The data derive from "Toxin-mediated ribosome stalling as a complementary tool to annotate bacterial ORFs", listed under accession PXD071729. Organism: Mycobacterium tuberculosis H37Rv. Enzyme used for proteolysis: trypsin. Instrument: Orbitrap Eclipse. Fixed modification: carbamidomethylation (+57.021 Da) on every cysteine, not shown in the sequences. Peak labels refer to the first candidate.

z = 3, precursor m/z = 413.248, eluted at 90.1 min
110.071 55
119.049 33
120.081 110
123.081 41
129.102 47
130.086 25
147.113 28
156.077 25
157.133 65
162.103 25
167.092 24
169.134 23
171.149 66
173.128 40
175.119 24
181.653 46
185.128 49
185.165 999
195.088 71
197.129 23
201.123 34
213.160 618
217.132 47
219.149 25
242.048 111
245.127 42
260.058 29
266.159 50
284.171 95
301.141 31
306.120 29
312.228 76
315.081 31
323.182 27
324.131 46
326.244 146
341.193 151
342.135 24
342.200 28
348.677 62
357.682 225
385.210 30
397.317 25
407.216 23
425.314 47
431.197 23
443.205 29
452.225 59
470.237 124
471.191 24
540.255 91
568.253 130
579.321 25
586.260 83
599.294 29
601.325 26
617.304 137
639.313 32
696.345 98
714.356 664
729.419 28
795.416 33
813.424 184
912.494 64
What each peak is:
y1	147.113
y2	284.171
y3	341.193
y4	470.237
y5	617.304
y6	714.356
y6^2	357.682
y7	813.424
y7^2	407.216
y8	912.494
b2	213.160
b3	326.244
b4	425.314
y1-H2O	129.102
y1-NH3	130.086
y2-H2O	266.159
y3-H2O	323.182
y4-H2O	452.225
y5-H2O	599.294
y6-H2O	696.345
y6-H2O^2	348.677
y7-H2O	795.416
a2	185.165
a4	397.317
internal GH-CO	167.092
internal VP-CO	169.134
internal GH	195.088
internal VP	197.129
internal PF-CO	217.132
internal PF	245.127
internal EGH-H2O	306.120
internal VLV	312.228
internal EGH	324.131
internal PFEGH	568.253
imm H	110.071
imm F	120.081
Ranked matches: {"LVLVVPFEGHK": "confident, 99%"}
PTMs: none; Elemental formula: C60H96N14O14; Calculated monoisotopic mass: 1236.7230 Da; Matched intensity: 81%; Measured neutral mass: 1236.722 Da